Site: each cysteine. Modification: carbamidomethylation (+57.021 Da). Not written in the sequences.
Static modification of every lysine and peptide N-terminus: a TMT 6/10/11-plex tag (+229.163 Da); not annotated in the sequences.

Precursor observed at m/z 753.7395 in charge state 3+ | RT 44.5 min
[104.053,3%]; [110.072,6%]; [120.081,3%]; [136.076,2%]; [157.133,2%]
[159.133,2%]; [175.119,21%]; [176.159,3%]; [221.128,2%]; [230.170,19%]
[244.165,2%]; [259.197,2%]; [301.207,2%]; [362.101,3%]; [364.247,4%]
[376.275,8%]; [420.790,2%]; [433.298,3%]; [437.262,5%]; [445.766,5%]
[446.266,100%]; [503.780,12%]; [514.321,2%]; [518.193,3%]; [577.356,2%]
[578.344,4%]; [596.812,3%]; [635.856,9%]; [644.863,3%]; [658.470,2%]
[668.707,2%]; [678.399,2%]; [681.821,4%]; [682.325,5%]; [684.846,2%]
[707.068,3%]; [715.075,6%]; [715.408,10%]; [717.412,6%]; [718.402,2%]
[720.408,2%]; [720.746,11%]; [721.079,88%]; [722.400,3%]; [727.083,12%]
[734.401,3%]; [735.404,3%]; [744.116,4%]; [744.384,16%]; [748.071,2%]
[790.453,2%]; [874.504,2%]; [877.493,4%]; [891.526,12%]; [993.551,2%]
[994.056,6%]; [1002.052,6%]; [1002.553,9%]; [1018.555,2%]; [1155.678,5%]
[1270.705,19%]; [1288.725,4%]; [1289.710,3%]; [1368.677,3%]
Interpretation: AKS(+79.97)IEADDPFKDR
Reliability: very strong
Runners-up: none close
PTMs: phosphorylation on S3 | Monoisotopic mass: 2258.1916 Da | Matched intensity: 65% | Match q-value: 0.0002 | Protein: SPARC related modular calcium binding 1 (Smoc1, A0A0R4J1E4) | Location: 308-320 | Precursor neutral mass: 2258.197 Da | Stretches of unproven order: S3-E5, A6-D7, P9-D12
Assigned peaks:
Imm-F 120.081
y1 175.119
cleaved tag 230.170
b1 301.207
b3-H3PO4 2+ 364.247
b4-H3PO4 2+ 420.790
y5-H2O 2+ 437.262
y5 2+ 446.266
y6 2+ 503.780
b7-H3PO4 2+ 578.344
y8 2+ 596.812
b8-H3PO4 2+ 635.856
b2 658.470
b8 2+ 684.846
DPFK internal 717.412
precursor-H3PO4 3+ 721.079
y5-NH3 874.504
y5 891.526
b12-H3PO4 2+ 994.056
b7-H3PO4 1155.678
b8-H3PO4 1270.705
b8 1368.677

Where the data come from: Sampled organism(s): Mus musculus. Proteolysis: trypsin. Data were collected with HCD fragmentation on Q Exactive Plus.